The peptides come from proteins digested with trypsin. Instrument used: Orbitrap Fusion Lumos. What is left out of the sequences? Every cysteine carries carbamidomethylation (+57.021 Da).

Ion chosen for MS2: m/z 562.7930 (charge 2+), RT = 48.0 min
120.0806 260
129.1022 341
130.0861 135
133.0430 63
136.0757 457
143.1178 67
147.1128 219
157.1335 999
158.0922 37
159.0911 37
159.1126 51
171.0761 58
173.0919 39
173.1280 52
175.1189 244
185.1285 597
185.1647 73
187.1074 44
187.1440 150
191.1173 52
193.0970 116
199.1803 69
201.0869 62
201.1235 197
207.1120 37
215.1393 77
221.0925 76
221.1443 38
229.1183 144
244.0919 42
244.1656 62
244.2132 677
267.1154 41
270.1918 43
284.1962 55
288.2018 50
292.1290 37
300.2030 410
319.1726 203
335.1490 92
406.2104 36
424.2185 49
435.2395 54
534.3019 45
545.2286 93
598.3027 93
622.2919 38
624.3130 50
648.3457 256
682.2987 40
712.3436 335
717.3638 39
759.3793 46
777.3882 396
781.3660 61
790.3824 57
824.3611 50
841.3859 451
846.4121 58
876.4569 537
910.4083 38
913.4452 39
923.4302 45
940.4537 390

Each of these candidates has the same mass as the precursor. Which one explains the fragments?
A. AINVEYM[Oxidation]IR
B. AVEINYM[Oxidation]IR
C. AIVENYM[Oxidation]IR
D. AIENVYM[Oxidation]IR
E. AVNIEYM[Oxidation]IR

Option C. Matched b and y ions by option: 6 for A, 5 for B, 9 for C, 7 for D and 4 for E.

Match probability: 99%
Ion assignments: imm(Y) = 136.08, a2 = 157.13, y1-NH3 = 158.09, y1 = 175.12, b2 = 185.13, y2-H2O = 270.19, b3 = 284.20, y2 = 288.20, y3 = 435.24, y4-CH4SO = 534.30, y4 = 598.30, y5-CH4SO = 648.35, y5 = 712.34, y6-CH4SO = 777.39, y6-NH3 = 824.36, y6 = 841.39, y7-CH4SO = 876.46, y7-NH3 = 923.43, y7 = 940.45